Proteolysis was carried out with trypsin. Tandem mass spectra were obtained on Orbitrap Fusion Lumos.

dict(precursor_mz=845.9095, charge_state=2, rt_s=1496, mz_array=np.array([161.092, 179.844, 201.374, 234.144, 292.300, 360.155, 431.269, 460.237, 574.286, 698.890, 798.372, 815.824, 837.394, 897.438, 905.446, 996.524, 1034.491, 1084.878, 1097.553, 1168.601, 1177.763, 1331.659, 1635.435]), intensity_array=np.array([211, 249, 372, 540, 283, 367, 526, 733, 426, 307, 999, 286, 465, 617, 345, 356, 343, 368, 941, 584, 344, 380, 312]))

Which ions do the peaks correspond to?
* 460.237 = y4+
* 574.286 = y5+ +N
* 798.372 = y7+ +SH
* 897.438 = y8+ +V
* 996.524 = y9+ +V
* 1097.553 = y10+ +T
* 1168.601 = y11+ +A
* 1331.659 = y12+ +Y
* 360.155 = b4+
* 161.092 = a2+
* 837.394 = parent-NH3++

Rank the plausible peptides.
TSGNYATVVSHNPDTK
Certainty: very strong

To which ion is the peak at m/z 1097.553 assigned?
The signal at m/z 1097.553 is annotated y10+: the last 10 residues (TVVSHNPDTK), charge 1+.

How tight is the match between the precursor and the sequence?
Computed m/z 845.9052, giving +5.1 ppm error.

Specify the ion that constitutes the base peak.
The signal at m/z 798.372 corresponds to y7+, namely the last 7 residues (SHNPDTK), charge 1+.

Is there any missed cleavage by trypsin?
No missed cleavages.